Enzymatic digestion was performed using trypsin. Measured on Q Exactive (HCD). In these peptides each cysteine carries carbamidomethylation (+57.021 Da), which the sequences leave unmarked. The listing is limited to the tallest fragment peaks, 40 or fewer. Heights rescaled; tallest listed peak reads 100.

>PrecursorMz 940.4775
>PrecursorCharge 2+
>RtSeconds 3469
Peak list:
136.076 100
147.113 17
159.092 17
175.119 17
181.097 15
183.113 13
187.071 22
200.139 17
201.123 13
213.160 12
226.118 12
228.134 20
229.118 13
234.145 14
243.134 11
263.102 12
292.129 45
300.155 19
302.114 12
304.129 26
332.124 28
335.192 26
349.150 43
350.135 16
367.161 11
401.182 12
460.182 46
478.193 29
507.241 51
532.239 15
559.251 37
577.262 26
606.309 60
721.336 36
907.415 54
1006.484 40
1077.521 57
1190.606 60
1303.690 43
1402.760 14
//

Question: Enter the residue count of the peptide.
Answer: Number of residues: 17.

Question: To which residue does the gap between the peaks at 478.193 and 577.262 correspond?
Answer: The gap comes to 99.069. The residue that fits is valine (V), residue mass 99.068.

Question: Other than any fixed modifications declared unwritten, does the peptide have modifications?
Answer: No, there is none to report.

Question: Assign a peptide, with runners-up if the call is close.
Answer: EGYQVILAVWDVGDTSK (very high)

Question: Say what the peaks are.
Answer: 147.113 [y1], 234.145 [y2], 335.192 [y3], 507.241 [y5], 606.309 [y6], 721.336 [y7], 907.415 [y8], 1006.484 [y9], 1077.521 [y10], 1190.606 [y11], 1303.690 [y12], 1402.760 [y13], 187.071 [b2], 350.135 [b3], 478.193 [b4], 577.262 [b5], 332.124 [b3-H2O], 460.182 [b4-H2O], 559.251 [b5-H2O], 200.139 [int(QV-CO)], 213.160 [int(VI)], 228.134 [int(QV)], 292.129 [int(YQ)], 302.114 [int(WD)], 349.150 [int(GYQ)], 401.182 [int(VWD)], 136.076 [Y immonium], 159.092 [W immonium]